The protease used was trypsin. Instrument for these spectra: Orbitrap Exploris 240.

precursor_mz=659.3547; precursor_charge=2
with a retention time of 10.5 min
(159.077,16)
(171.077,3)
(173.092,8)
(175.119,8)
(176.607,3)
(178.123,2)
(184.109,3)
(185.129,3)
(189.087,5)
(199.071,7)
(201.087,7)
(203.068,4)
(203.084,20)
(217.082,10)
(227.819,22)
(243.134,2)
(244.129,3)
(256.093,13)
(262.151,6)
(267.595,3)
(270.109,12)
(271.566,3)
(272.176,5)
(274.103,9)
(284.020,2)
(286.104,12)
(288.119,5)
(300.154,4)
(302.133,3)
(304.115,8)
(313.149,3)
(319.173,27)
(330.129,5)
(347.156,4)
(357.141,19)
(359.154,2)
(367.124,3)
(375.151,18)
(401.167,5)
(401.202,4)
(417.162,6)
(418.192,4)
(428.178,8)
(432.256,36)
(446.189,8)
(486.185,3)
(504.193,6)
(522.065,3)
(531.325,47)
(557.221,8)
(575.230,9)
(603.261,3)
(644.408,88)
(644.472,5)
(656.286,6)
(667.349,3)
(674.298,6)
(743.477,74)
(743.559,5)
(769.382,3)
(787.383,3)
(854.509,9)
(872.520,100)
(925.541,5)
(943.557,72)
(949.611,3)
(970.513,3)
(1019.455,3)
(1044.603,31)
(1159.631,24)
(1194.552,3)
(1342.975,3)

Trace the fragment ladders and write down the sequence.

In neutral form, the 2+ precursor at m/z 659.3547 has a mass of 1316.695 Da.

y series read C-terminus first; origin at water plus a proton (19.018):
y1 175.119: +156.101 = R
y2 262.151: +87.032 = S
y3 319.173: +57.022 = G
y4 432.256: +113.083 = L/I
y5 531.325: +99.069 = V
y6 644.408: +113.083 = L/I
y7 743.477: +99.069 = V
y8 872.520: +129.043 = E
y9 943.557: +71.037 = A
y10 1044.603: +101.046 = T
y11 1159.631: +115.028 = D
Delta mass, final y ion to intact peptide (MH+): 158.07 = a gap consistent with A + S, or G + T

b-ion series, N-terminus onward, starting at 1.007 (a proton):
b2 159.077: +158.070 = a gap consistent with A + S, or G + T
b3 274.103: +115.026 = D
b4 375.151: +101.048 = T
b5 446.189: +71.038 = A
b6 575.230: +129.041 = E
b7 674.298: +99.068 = V
b8 787.383: +113.085 = L/I

Sequence with mass gaps: [158.070]DTAEVLVLGSR. L is written for L/I.

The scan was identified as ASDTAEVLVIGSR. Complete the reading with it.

The gap of 158.070 is AS, calculated 158.069.
Total: 1316.694 Da calculated, 1316.695 Da from the precursor.

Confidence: 0.99
Marked peaks: y_1 at 175.119, y_2 at 262.151, y_3 at 319.173, y_4 at 432.256, y_5 at 531.325, y_6 at 644.408, y_7 at 743.477, y_8 at 872.520, y_9 at 943.557, y_10 at 1044.603, y_11 at 1159.631, b_2 at 159.077, b_3 at 274.103, b_4 at 375.151, b_5 at 446.189, b_6 at 575.230, b_7 at 674.298, b_8 at 787.383, y_8-H2O at 854.509, y_9-H2O at 925.541, b_3-H2O at 256.093, b_4-H2O at 357.141, b_5-H2O at 428.178, b_6-H2O at 557.221, b_7-H2O at 656.286, a_4 at 347.156, a_5 at 418.192, int(TA) at 173.092, int(DT-CO) at 189.087, int(DT-H2O) at 199.071, int(AE) at 201.087, int(SD) at 203.068, int(DT) at 217.082, int(DTA-H2O) at 270.109, int(SDT-H2O) at 286.104, int(DTA) at 288.119, int(AEV) at 300.154, int(TAE) at 302.133, int(SDT) at 304.115, int(TAEV) at 401.202, int(DTAE) at 417.162